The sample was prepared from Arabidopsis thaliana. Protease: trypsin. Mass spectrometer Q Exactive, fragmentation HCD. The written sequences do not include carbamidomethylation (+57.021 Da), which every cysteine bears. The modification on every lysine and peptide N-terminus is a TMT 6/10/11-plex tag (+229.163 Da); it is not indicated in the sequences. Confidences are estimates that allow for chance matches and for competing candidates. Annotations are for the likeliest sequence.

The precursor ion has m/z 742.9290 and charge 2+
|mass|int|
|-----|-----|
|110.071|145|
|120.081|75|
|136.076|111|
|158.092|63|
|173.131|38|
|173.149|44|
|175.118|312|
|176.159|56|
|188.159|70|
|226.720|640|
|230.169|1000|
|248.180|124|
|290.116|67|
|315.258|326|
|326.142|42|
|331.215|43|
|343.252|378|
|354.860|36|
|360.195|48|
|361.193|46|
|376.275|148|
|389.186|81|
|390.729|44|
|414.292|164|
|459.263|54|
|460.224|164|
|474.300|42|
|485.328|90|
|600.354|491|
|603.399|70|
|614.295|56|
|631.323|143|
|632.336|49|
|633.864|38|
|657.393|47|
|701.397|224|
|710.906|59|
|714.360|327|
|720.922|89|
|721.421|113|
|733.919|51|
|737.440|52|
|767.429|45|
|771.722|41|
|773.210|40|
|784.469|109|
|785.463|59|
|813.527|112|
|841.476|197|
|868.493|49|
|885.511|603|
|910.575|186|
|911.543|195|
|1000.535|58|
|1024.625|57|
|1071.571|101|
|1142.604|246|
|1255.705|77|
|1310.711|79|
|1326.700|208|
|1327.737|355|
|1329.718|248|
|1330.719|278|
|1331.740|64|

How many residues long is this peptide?
Number of residues: 12.

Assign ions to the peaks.
158.092 is y1-NH3+ | 175.118 is y1+ | 230.169 is cleaved tag | 315.258 is a1+ | 343.252 is b1+ | 360.195 is y3+ | 414.292 is b2+ | 485.328 is b3+ | 600.354 is b4+ | 701.397 is b5+ | 733.919 is parent-H2O++ | 767.429 is y7-NH3+ | 784.469 is y7+ | 785.463 is y7+ iso1 | 868.493 is y8-NH3+ | 885.511 is y8+ | 911.543 is b7+ | 1000.535 is y9+ | 1024.625 is b8+ | 1071.571 is y10+ | 1142.604 is y11+ | 1310.711 is b11+

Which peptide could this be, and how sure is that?
LAADTPLLTGQR - secure, 99%